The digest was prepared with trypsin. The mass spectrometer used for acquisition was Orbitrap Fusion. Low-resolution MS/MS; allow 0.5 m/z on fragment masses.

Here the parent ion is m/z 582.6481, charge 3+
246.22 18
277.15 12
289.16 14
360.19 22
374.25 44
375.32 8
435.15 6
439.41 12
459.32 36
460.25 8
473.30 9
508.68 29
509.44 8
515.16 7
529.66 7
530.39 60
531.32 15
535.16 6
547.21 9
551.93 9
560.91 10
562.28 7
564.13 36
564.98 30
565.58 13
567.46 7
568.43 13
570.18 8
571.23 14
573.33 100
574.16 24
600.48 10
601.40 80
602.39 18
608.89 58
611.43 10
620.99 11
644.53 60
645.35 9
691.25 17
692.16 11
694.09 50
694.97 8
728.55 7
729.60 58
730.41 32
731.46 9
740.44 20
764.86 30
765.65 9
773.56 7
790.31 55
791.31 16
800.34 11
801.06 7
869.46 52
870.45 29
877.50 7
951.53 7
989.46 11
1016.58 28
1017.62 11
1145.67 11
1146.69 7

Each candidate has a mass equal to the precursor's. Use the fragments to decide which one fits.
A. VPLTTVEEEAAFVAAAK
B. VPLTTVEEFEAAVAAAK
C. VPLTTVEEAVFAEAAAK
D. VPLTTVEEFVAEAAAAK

Best fit: B

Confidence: 99%
What each peak is: {"289.16": "y3+", "360.19": "y4+", "459.32": "y5+", "530.39": "y6+", "601.40": "y7+", "877.50": "y9+", "439.41": "y9++", "568.43": "y11++", "611.43": "b6+", "740.44": "b7+", "869.46": "b8+", "435.15": "b8++", "1016.58": "b9+", "508.68": "b9++", "1145.67": "b10+", "573.33": "b10++", "608.89": "b11++", "644.53": "b12++", "694.09": "b13++", "729.60": "b14++", "764.86": "b15++", "800.34": "b16++", "460.25": "y5+ isotope", "531.32": "y6+ isotope", "602.39": "y7+ isotope", "870.45": "b8+ isotope", "1017.62": "b9+ isotope", "1146.69": "b10+ isotope"}